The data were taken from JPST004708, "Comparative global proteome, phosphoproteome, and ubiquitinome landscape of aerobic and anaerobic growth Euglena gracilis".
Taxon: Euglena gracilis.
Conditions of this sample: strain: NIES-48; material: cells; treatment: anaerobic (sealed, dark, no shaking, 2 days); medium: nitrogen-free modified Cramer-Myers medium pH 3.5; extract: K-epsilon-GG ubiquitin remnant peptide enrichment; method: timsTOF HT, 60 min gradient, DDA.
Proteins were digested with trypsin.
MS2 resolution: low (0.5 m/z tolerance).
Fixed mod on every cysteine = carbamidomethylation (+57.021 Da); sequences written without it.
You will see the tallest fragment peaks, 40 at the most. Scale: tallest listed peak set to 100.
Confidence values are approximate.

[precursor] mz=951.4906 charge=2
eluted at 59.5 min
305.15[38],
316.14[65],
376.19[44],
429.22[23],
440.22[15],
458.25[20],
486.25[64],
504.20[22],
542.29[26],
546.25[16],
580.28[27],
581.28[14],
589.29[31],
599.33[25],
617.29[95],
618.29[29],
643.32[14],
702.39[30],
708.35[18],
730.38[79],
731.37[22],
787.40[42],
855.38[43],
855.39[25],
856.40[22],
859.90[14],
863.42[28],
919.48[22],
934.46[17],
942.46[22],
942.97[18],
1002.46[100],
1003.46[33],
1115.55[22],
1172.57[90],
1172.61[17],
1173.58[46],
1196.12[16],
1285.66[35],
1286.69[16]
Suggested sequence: LAMLGMLGLFM[Oxidation]QGFATGK (high, 99%)
Modifications: oxidation on M11; Molecular formula: C86H140N20O22S3; Calculated monoisotopic mass: 1900.9613 Da; Mass error: +2.8 ppm; Matched intensity: 77%; Backbone bonds with an ion: 13 of 17; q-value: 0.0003; From protein: Chloroplast light-harvesting complex II protein Lhcbm3 (A4QPH9); Order taken from the database: L1-A2, G13-F14, T16-K18
Peak identities:
ion	m/z
y3+	305.15
b3+	316.14
y4+	376.19
b4+	429.22
a5+	458.25
b5+	486.25
y6+	580.28
a6+	589.29
b6-H2O+	599.33
b6+	617.29
b6+ 13C	618.29
y12++	643.32
a7+	702.39
y7+	708.35
b7+	730.38
b7+ 13C	731.37
b8+	787.40
y8+	855.38
y16++	859.90
precursor-H2O++	942.46
y9+	1002.46
y9+ 13C	1003.46
y10+	1115.55
y11+	1172.57
y12+	1285.66
y12+ 13C	1286.69